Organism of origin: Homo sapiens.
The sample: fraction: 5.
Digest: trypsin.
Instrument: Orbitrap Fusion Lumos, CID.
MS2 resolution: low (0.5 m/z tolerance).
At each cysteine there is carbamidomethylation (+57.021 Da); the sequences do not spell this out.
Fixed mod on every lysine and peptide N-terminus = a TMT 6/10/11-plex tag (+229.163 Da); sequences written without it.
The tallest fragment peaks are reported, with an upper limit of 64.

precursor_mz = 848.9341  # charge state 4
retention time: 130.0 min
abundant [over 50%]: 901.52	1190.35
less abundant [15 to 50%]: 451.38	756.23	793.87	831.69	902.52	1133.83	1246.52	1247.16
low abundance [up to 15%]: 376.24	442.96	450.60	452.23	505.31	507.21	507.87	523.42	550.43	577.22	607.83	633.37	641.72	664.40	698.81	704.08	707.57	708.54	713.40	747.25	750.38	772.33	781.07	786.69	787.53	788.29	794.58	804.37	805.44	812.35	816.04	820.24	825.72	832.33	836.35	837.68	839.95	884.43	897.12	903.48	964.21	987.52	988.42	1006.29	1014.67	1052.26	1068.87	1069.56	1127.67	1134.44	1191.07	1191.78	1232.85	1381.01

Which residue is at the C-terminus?
K, that is, lysine.

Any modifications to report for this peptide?
No modifications to list.

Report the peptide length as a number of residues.
26 amino acid residues.

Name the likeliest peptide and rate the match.
EGQHDVFGDISFLQGNYELLPGNQEK
Probability correct: 99%

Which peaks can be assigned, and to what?
376.24 -> y1, 505.31 -> y2, 633.37 -> y3, 804.37 -> y5, 901.52 -> y6, 451.38 -> y6 2+, 1014.67 -> y7, 507.87 -> y7 2+, 1127.67 -> y8, 607.83 -> b9 2+, 837.68 -> b13 2+, 1133.83 -> b18 2+, 1190.35 -> b19 2+, 1246.52 -> b20 2+, 884.43 -> y6-NH3, 664.40 -> b10 2+ or b4-NH3, 805.44 -> y5 M+1, 902.52 -> y6 M+1

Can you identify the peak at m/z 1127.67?
The peak at m/z 1127.67 is y8: the last 8 residues (LLPGNQEK), charge 1+.